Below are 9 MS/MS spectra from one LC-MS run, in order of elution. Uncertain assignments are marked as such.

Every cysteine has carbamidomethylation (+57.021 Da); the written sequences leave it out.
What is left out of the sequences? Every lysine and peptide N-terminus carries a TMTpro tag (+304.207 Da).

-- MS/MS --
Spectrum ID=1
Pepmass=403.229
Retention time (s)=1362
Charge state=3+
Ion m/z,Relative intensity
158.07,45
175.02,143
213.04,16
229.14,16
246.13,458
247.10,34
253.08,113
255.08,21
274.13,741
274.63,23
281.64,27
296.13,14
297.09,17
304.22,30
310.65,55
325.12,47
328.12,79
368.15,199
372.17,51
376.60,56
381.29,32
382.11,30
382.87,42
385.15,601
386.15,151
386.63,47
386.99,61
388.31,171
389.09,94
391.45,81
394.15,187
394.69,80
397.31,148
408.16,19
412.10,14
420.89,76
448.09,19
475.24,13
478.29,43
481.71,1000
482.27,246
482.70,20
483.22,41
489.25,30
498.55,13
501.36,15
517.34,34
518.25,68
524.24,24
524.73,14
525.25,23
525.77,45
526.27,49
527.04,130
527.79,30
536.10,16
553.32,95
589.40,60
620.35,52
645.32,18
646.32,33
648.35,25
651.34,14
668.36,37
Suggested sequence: no peptide assigned

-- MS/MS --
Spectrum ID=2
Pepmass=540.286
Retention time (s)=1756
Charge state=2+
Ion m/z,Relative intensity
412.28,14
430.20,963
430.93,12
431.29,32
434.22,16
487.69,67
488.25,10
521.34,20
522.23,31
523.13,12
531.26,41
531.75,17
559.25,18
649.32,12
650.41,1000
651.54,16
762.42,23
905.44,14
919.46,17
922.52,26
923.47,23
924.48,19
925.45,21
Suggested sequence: ETDPASR
Match confidence: 0.35
Alternatives: ESETPGR (0.10); none of these (0.55)
The evidence is split between these peptides.
Fragment matches (first sequence): 430.20 (y4); 531.26 (parent-H2O++); 650.41 (b3); 651.54 (b3 13C)

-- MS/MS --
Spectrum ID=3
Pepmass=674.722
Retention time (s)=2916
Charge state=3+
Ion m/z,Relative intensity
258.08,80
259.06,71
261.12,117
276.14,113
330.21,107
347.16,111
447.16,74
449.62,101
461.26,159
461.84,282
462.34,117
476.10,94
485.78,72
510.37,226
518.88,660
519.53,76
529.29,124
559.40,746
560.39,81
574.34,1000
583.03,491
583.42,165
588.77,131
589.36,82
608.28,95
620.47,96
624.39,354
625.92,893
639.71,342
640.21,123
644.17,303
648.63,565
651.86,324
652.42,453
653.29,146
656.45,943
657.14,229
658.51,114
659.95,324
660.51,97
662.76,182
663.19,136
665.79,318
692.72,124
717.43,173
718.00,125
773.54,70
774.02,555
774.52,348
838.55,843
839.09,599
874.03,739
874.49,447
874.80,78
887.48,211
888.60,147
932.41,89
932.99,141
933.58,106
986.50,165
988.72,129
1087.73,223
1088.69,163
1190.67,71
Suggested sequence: none found

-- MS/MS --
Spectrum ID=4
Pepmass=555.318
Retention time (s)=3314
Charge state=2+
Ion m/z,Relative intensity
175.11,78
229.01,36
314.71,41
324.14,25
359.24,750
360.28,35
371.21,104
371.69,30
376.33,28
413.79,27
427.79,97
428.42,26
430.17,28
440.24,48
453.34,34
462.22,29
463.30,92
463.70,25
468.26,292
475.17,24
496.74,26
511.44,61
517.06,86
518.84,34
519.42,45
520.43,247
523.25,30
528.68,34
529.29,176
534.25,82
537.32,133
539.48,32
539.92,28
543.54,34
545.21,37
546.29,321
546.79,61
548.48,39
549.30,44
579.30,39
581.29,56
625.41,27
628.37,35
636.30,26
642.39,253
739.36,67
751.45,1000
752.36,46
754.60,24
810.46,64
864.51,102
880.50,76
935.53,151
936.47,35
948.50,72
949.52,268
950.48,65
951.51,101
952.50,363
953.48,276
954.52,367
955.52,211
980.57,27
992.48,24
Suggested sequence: YPADLAR
Match confidence: 0.90
Alternatives: none
Monoisotopic mass: 1108.6201 Da
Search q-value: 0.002
Fragment matches: 175.11 (y1); 359.24 (y3); 360.28 (y3 13C); 440.24 (a1); 468.26 (b1); 537.32 (a2); 546.29 (parent-H2O++); 625.41 (y6-NH3); 636.30 (b3); 642.39 (y6); 751.45 (b4); 752.36 (b4 13C); 864.51 (b5); 935.53 (b6); 936.47 (b6 13C)

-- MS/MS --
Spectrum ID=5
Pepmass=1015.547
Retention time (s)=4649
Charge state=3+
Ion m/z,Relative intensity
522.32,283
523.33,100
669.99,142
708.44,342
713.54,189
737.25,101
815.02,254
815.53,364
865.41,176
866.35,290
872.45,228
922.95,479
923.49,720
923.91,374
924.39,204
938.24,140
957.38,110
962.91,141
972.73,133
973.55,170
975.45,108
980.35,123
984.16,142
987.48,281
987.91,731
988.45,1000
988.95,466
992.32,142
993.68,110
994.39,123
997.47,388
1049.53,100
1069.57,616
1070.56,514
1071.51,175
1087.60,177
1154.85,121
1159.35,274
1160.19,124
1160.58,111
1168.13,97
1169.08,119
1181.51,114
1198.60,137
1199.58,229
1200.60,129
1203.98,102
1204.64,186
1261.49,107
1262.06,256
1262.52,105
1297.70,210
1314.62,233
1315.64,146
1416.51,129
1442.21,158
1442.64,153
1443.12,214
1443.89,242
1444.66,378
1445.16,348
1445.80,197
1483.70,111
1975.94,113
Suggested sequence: unknown

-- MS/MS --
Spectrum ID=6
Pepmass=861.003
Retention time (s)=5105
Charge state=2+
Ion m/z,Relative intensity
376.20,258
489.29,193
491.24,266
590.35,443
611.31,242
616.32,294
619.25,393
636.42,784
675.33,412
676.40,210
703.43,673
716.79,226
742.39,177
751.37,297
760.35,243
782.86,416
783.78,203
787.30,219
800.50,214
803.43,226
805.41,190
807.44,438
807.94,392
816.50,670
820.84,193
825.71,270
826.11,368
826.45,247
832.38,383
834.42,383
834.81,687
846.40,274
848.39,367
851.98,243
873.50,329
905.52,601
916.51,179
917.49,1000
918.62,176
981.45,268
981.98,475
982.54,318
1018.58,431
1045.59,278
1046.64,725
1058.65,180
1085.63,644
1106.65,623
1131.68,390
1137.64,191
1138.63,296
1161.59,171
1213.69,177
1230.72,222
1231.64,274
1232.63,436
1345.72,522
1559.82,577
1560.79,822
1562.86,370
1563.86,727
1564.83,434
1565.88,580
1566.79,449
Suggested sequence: none found

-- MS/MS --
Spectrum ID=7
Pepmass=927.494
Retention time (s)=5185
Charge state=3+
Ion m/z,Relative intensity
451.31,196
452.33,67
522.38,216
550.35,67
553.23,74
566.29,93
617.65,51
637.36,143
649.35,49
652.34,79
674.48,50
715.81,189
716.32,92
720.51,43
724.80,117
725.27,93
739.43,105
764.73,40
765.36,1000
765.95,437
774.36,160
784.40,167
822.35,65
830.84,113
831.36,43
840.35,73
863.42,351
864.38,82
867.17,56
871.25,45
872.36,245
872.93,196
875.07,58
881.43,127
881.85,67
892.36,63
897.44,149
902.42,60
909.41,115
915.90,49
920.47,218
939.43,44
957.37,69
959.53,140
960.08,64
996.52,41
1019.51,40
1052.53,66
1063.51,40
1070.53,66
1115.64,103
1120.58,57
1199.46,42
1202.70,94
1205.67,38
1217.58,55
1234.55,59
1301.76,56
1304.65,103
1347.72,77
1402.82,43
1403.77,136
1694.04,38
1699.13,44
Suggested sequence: no reliable match

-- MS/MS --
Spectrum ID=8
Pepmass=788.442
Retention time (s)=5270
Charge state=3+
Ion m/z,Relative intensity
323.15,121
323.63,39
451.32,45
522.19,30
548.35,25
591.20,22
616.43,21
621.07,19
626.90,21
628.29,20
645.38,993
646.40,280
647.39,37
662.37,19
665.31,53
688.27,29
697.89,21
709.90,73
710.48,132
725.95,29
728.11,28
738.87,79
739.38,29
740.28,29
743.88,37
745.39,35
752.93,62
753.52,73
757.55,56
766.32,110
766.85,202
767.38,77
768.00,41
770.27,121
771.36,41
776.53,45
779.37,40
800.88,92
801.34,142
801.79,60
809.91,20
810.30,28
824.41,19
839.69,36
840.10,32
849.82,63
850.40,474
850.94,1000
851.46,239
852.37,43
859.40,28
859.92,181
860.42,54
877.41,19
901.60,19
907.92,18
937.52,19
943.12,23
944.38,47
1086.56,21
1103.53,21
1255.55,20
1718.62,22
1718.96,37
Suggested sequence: no reliable match

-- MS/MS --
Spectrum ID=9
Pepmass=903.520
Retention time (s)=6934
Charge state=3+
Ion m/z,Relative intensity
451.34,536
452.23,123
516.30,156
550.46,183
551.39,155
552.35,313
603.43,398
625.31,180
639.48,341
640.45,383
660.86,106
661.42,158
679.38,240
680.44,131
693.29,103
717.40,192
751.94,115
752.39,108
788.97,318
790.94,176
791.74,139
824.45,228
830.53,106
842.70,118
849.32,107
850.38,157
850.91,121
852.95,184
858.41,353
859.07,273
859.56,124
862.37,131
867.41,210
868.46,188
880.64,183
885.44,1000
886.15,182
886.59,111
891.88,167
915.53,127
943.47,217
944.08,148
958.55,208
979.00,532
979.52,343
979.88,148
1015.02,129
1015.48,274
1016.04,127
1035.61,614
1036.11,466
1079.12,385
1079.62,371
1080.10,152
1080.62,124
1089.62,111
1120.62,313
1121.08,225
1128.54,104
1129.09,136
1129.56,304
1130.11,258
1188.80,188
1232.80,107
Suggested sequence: no confident match

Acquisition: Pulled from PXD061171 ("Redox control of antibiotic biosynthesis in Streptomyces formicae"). Sampled organism(s): Streptomyces formicae. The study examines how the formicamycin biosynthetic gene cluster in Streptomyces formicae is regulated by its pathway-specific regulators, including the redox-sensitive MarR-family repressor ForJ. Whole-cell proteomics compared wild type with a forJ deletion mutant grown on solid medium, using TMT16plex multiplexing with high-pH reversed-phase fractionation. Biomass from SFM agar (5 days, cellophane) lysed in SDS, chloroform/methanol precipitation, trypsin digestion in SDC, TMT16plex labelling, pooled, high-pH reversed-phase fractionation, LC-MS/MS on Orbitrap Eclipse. Experimental condition: material: whole-cell biomass; medium: SFM agar; time: 5 days growth. Proteolysis was carried out with trypsin. Fragment spectra were generated by CID and measured on Orbitrap Eclipse. The fragment scans are low resolution (about ±0.5 m/z).